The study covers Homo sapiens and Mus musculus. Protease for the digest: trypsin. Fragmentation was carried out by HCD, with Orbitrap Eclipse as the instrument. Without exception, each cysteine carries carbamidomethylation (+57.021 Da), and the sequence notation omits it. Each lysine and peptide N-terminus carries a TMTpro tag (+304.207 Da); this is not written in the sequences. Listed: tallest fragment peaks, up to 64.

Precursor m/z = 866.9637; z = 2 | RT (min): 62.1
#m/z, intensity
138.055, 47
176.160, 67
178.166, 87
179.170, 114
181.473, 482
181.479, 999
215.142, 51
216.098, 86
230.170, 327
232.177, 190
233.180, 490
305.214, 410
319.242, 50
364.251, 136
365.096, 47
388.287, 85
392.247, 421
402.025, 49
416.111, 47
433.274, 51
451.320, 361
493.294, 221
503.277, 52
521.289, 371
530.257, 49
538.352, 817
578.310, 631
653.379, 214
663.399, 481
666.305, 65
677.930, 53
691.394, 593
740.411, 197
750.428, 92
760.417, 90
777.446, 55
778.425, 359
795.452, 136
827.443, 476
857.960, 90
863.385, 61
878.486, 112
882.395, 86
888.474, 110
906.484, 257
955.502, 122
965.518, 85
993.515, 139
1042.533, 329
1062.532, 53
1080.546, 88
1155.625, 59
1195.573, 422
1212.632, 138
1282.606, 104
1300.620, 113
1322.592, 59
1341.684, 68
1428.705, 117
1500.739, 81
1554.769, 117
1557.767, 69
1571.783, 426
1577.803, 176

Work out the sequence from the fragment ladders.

A neutral mass of 1731.913 Da follows from the precursor at m/z 866.9637 with charge 2+.

y series (read from the C-terminus; start 19.018, water plus a proton):
y1 451.320: +432.302 = K(+304.21)
y2 538.352: +87.032 = S
y3 653.379: +115.027 = D
y4 740.411: +87.032 = S
y5 827.443: +87.032 = S
y6 955.502: +128.059 = Q
y7 1042.533: +87.031 = S
y8 1155.625: +113.092 = L/I
y9 1212.632: +57.007 = G
y10 1341.684: +129.052 = E
From the last y ion to the whole peptide (MH+): 391.24 = S with the terminal +304.21

b series (read from the N-terminus; start 1.007, a proton):
b1 392.247: +391.240 = S with the terminal +304.21
b2 521.289: +129.042 = E
b3 578.310: +57.021 = G
b4 691.394: +113.084 = L/I
b5 778.425: +87.031 = S
b6 906.484: +128.059 = Q
b7 993.515: +87.031 = S
b8 1080.546: +87.031 = S
b9 1195.573: +115.027 = D
b10 1282.606: +87.033 = S
Beyond the last b ion, up to the whole peptide (MH+, less water): 432.30 = K(+304.21)

SEGLSQSSDSK matches; calculated mass 1731.914 Da. The masses do not tell L from I, so that choice is not read from the ladders.

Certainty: 0.99
Explained peaks:
216.098 internal SQ
305.214 cleaved tag
364.251 a1
392.247 b1
451.320 y1
493.294 a2
503.277 b2-18
521.289 b2
538.352 y2
578.310 b3
653.379 y3
663.399 a4
691.394 b4
740.411 y4
750.428 a5
760.417 b5-18
778.425 b5
827.443 y5
857.960 parent-18(2+)
878.486 a6
888.474 b6-18
906.484 b6
955.502 y6
965.518 a7
993.515 b7
1042.533 y7
1062.532 b8-18
1080.546 b8
1155.625 y8
1195.573 b9
1212.632 y9
1282.606 b10
1341.684 y10